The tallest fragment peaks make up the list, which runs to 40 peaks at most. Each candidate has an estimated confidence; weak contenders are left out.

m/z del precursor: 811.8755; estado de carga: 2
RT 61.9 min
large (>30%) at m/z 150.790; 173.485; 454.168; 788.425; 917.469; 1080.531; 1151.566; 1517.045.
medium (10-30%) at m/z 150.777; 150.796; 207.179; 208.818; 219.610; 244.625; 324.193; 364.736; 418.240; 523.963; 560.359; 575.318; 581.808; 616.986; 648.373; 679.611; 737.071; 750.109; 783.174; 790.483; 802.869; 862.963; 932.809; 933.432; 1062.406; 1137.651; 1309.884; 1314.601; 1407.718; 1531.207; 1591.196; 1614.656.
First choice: GDGGGGAAYELQEAATR (probable)
Mods: none
Chemical formula: C66H103N21O27
Calculated mass: 1621.7332 Da
Precursor mass error: +2.0 ppm
Bond coverage: 5 of 16
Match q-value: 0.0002
Precursor neutral mass: 1621.736 Da
Assignments: y4 = 418.240 | b7-18 = 454.168 | y7 = 788.425 | precursor-18^2+ = 802.869 | y8 = 917.469 | y9 = 1080.531 | y10 = 1151.566

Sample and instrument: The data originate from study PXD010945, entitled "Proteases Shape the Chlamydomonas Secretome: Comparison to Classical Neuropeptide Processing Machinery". Sample: Chlamydomonas reinhardtii. Sample conditions: material: soluble secretome of mating gametes; extract: SDS-PAGE gel slice, tryptic digest. Proteolysis: trypsin. Tandem mass spectra were obtained on Orbitrap Fusion.